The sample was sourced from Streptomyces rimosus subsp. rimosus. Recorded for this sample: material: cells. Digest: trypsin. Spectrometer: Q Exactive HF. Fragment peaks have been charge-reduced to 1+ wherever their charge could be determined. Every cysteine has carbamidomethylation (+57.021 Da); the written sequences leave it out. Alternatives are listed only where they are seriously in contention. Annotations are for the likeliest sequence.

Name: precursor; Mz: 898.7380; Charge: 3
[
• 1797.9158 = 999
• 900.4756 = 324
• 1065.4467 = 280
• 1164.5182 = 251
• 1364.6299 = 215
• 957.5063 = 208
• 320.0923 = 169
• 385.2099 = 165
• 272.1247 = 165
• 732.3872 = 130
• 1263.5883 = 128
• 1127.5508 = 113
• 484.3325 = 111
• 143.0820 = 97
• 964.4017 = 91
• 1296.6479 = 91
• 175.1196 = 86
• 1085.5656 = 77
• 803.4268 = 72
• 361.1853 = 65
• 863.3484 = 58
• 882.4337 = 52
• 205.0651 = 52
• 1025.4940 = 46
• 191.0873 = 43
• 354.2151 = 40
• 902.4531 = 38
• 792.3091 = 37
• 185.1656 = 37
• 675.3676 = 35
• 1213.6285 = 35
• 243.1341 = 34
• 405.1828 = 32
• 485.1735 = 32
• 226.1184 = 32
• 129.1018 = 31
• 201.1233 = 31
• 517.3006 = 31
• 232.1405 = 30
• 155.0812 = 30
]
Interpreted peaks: y9 (900.4756); y10 (957.5063); b4 (385.2099); b3 (272.1247); y7 (732.3872); b2 (143.0820); y15-H2O (1296.6479); y12 (1085.5656); y8 (803.4268); y6 (675.3676); y14 (1213.6285); AGP internal (226.1184); y1-H2O (129.1018); y4 (517.3006)
Peptide: AAELVYDGDDSDETGAGAGPAGSAQIEK [very likely]
Modifications: none; Chemical formula: C111H172N30O48; Monoisotopic mass: 2693.1940 Da; Precursor mass error: -0.7 ppm; Intensity explained: 33%; Bond coverage: 11 of 27; Protein match: Leupeptin-inactivating enzyme 1 (lieA2, A0ABY3ZF77); Species: Streptomyces rimosus; Measured neutral mass: 2693.192 Da